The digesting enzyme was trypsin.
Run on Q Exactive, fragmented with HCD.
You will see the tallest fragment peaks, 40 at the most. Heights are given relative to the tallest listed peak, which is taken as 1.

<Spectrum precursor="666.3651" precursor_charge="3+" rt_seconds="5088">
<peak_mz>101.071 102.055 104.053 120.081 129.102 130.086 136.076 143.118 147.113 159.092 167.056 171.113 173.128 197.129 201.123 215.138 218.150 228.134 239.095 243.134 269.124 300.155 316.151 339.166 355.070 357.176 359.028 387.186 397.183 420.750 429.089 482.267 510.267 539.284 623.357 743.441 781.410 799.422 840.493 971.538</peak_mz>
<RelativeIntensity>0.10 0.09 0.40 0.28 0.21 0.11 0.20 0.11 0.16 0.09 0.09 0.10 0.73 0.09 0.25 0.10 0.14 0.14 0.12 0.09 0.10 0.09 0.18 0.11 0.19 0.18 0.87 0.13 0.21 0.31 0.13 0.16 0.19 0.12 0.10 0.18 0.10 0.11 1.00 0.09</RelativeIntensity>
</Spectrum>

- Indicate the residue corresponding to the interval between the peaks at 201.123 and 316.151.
  The peaks are 115.028 apart, matching aspartate (D) with residue mass 115.027.

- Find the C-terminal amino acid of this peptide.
  Lysine, i.e. K.

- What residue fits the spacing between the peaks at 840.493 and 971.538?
  The spacing of 131.045 matches methionine (M), whose residue mass is 131.040.

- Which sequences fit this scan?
  TVDALGLELNMPGNQLLAK, 0.99

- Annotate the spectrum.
  Imm-Q 101.071 | Imm-E 102.055 | Imm-M 104.053 | y1-H2O 129.102 | y1-NH3 130.086 | LG-CO internal 143.118 | y1 147.113 | LG internal 171.113 | a2 173.128 | b2 201.123 | LE-CO internal 215.138 | y2 218.150 | LN internal 228.134 | LE internal 243.134 | PGN internal 269.124 | DAL internal 300.155 | b3 316.151 | ELN-H2O internal 339.166 | ELN internal 357.176 | b4 387.186 | PGNQ internal 397.183 | y8²⁺ 420.750 | PGNQL internal 510.267 | b6-H2O 539.284 | y7 743.441 | b8-H2O 781.410 | b8 799.422 | y8 840.493 | y9 971.538

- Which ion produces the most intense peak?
  The ion at m/z 840.493 is y8, corresponding to the last 8 residues (PGNQLLAK), charge 1+.

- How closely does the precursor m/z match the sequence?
  Referenced to the computed m/z of 666.3627, the error is +3.6 ppm.

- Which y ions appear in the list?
  y1, y2, y7, y8 and y9.

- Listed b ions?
  b2, b3, b4 and b8.